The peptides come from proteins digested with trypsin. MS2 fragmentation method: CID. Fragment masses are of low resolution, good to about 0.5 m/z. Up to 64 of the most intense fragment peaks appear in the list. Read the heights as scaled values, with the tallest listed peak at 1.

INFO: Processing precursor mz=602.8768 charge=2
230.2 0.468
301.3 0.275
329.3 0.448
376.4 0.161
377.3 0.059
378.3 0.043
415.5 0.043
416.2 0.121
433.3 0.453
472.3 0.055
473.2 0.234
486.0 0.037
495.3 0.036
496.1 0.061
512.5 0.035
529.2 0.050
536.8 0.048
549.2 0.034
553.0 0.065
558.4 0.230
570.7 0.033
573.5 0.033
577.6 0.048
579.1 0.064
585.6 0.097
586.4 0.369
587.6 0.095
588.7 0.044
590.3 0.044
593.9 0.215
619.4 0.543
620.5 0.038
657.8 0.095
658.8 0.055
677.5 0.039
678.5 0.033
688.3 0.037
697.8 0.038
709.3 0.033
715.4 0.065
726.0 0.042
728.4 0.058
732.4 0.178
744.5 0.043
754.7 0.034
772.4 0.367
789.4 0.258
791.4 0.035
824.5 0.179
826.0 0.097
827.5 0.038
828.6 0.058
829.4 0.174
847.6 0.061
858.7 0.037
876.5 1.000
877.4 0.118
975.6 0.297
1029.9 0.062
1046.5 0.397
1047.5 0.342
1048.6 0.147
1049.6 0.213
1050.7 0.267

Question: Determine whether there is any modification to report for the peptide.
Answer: Yes, a TMT 6/10/11-plex tag on the N-terminus and a TMT 6/10/11-plex tag on K7.

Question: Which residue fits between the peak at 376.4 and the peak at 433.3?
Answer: The match is glycine (G): gap 56.9, residue mass 57.0.

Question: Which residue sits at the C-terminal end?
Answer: Residue: lysine (K).

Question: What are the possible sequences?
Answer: [+229.1629]-VSGLWGK[+229.1629]
Estimated confidence: 99%
Close rivals: none close

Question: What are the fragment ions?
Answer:
301.3	a1
329.3	b1
376.4	y1
377.3	y1 13C
416.2	b2
433.3	y2
473.2	b3
586.4	b4
593.9	parent-H2O++
619.4	y3
620.5	y3 13C
715.4	y4-NH3
732.4	y4
772.4	b5
789.4	y5
829.4	b6
876.5	y6
877.4	y6 13C

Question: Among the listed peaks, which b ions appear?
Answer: b1, b2, b3, b4, b5 and b6.